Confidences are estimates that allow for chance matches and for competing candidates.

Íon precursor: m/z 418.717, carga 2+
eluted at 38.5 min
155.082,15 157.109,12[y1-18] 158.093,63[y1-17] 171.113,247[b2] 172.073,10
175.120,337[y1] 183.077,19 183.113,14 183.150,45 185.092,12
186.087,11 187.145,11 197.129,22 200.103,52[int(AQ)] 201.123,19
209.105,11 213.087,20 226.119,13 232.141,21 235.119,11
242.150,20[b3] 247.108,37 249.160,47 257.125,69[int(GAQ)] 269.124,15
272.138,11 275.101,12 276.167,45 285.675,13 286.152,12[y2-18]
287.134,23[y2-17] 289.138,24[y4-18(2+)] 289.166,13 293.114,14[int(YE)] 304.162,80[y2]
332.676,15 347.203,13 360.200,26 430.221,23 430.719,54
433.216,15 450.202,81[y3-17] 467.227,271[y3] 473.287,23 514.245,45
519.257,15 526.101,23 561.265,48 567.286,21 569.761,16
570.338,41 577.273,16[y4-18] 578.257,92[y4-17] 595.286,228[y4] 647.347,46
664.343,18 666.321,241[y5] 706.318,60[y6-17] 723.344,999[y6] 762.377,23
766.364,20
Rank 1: LGAQYER (99%)
Monoisotopic mass: 835.4188 Da; Share of listed intensity explained: 76%; Backbone bonds with an ion: 6 of 6; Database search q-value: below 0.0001

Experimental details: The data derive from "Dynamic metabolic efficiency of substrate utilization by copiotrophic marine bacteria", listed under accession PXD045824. The study covers Alteromonas macleodii and Ruegeria pomeroyi DSS-3. Experimental condition: strain: DSS-3; material: cells; medium: acetate. The protease used was trypsin. Data were collected on Orbitrap Fusion.